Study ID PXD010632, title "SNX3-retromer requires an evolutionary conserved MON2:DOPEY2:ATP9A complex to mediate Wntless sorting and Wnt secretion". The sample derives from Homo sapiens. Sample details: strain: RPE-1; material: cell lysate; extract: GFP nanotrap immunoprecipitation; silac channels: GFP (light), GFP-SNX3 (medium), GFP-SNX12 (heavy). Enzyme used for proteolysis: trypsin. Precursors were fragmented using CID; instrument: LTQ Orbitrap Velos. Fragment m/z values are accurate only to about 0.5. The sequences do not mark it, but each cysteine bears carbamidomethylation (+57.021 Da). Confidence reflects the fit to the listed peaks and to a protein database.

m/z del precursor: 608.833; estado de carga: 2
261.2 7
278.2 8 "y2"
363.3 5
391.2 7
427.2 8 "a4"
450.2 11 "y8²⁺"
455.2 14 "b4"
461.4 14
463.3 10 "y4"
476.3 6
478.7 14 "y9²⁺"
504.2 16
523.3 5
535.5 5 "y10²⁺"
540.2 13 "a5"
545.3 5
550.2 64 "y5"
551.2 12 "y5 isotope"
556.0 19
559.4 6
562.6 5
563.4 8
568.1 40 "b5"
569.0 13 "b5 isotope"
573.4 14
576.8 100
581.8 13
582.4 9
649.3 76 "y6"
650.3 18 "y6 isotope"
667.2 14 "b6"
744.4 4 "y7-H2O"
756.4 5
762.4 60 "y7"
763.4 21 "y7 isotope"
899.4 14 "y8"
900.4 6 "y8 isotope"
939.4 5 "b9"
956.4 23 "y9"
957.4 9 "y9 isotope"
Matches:
* M(ox)LGHLVSNAPR(+6) (99%)
Modifications: oxidation on M1 and a heavy SILAC label on R11
Molecular formula: C45[13C]6H87N17O15S
Share of listed intensity explained: 65%
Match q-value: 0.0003
Source protein: Serine/threonine-protein kinase mTOR (MTOR, P42345)
Neutral mass: 1215.651 Da